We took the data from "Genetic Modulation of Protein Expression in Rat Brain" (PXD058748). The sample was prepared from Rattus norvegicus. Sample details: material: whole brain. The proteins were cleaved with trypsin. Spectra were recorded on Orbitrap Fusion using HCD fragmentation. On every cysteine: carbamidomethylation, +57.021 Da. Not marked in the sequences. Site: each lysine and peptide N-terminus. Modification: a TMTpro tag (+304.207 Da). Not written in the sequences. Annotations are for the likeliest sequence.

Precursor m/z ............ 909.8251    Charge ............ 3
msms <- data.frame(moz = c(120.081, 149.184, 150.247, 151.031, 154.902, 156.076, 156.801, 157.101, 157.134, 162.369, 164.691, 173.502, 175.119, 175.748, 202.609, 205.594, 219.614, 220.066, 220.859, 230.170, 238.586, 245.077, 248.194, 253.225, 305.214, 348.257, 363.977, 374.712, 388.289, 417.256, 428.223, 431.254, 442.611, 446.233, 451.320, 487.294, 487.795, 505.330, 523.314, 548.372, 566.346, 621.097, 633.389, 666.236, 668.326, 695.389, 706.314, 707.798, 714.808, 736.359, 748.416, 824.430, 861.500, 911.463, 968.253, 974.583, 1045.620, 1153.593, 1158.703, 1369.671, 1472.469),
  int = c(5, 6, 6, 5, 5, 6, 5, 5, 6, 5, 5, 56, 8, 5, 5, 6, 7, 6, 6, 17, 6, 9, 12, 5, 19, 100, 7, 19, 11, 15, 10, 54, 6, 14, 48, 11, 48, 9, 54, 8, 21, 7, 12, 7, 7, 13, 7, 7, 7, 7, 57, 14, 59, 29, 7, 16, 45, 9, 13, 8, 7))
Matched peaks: 305.21 whole tag, 451.32 y(1), 505.33 b(2), 566.35 y(2), 633.39 b(3), 695.39 y(3), 748.42 b(4), 824.43 y(4), 861.50 b(5), 911.46 y(5), 974.58 b(6), 1045.62 b(7), 1153.59 y(7), 1158.70 b(8)
Match: SLQDIIAILGMDELSEEDK [99%]
Modified residues: only the fixed ones; Formula: C106[13C]14H201N23[15N]4O41S; Theoretical neutral mass: 2726.4545 Da; Bonds covered: 13 of 18; Measured neutral mass: 2726.453 Da; Order not shown by the fragments: S1-L2, L9-D12, E13-L14